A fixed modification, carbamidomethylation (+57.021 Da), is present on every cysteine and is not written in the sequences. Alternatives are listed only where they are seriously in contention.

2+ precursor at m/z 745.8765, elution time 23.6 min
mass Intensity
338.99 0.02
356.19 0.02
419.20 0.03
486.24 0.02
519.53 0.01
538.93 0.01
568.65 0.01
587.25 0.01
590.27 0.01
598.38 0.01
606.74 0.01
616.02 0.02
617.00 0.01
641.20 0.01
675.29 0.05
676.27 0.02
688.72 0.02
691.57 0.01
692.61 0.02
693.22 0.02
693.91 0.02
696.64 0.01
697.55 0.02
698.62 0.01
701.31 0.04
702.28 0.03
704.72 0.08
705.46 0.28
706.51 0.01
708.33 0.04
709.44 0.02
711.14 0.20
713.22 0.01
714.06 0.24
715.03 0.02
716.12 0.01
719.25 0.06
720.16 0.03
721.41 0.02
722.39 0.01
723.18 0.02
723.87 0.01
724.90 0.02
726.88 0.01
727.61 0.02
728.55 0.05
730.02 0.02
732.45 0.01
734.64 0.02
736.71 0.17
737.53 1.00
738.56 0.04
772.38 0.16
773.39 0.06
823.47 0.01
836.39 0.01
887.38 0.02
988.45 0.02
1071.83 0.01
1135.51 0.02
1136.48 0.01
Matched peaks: 419.20 y3 +PM[Oxidation]R, 675.29 y5 +QK, 772.38 y6 +P, 1135.51 y9 +FTD, 719.25 b6, 701.31 b6-18, 736.71 p-18(2+), 676.27 y5 iso1, 720.16 b6 iso1, 773.39 y6 iso1, 1136.48 y9 iso1
Peptide: QNIFTDPQKPM[Oxidation]R 99%
PTMs: oxidation on M11; Calculated monoisotopic mass: 1489.7347 Da; Mass error: +2.5 ppm; Backbone bonds with an ion: 4 of 11; Observed mass: 1489.738 Da; Stretches of unproven order: Q1-I3, F4-D6, Q8-K9, P10-R12

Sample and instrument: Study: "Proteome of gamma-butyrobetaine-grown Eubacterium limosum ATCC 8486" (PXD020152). The sample is from Eubacterium limosum. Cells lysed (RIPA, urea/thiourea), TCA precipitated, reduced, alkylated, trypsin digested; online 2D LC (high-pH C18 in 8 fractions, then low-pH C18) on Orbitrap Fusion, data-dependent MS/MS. Proteins were subjected to digestion with trypsin. MS used: Orbitrap Fusion. Low-resolution MS/MS; allow 0.5 m/z on fragment masses.